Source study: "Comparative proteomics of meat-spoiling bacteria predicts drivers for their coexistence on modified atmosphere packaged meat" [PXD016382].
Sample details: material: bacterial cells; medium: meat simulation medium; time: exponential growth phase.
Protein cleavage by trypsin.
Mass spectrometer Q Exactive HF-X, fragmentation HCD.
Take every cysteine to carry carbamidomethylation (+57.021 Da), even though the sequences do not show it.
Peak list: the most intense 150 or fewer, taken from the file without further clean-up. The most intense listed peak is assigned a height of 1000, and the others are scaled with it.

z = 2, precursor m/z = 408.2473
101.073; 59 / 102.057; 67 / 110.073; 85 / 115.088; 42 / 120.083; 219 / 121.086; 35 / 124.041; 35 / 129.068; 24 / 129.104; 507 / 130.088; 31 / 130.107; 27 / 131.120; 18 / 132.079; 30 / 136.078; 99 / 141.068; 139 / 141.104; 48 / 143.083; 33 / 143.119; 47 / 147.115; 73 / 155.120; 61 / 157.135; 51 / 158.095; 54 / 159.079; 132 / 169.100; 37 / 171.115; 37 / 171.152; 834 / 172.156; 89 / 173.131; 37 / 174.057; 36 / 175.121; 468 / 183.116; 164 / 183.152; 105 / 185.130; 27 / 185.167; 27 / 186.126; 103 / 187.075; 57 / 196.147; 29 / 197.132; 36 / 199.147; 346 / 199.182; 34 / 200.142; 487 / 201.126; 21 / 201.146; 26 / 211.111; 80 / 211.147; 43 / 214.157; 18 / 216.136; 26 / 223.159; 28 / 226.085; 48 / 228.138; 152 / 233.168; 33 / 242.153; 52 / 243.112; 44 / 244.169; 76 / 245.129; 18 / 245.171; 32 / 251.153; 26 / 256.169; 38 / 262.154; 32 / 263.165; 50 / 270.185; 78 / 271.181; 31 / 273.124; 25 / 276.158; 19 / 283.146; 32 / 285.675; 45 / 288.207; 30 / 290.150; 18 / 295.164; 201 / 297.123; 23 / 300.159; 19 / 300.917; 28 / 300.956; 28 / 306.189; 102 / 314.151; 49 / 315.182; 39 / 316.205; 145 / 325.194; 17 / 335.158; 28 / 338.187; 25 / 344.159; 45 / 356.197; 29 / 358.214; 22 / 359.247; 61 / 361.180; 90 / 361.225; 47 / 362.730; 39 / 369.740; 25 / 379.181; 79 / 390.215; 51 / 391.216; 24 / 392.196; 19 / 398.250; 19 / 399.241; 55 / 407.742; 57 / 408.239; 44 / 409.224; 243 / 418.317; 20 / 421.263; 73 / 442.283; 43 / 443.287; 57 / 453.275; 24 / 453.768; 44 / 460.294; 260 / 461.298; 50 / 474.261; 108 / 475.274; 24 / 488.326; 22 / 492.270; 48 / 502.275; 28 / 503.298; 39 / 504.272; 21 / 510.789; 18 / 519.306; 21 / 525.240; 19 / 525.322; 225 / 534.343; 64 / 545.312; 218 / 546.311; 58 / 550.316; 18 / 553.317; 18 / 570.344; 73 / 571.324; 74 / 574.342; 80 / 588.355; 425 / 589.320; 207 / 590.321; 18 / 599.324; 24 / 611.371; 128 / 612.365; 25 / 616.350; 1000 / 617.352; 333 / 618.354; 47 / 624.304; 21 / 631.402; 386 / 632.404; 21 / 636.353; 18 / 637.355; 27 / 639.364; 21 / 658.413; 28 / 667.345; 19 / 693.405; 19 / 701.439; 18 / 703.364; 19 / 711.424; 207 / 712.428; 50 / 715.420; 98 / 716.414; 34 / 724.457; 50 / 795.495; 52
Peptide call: NLQTAIR
Est. probability: 98%
Theoretical neutral mass: 814.4661 Da; Precursor error: +17.1 ppm; Bonds covered: 6 of 6; From protein: Adenine DNA glycosylase (mutY, A0A2X0S7G7); Location: 94-100; Organism: Brochothrix thermosphacta; Precursor neutral mass: 814.480 Da; Order not shown by the fragments: none
Interpreted peaks:
y1 175.121
y2 288.207
y3 359.247
y4 460.294
y5 588.355
y6 701.439
b2 228.138
b3 356.197
y1-NH3 158.095
y2-NH3 271.181
y4-H2O 442.283
y5-H2O 570.344
y5-NH3 571.324
y5-H2O^2 285.675
b2-NH3 211.111
b3-H2O 338.187
a2 200.142
parent-H2O^2 399.241
Imm-Q 101.073
a2 13C 201.146
y4 13C 461.298
Another precursor seems to contribute: VVAALADR/2 at m/z 407.75, with b2 199.147, b3 270.185, y2 290.150, y5 545.312, y6 616.350, y7 715.420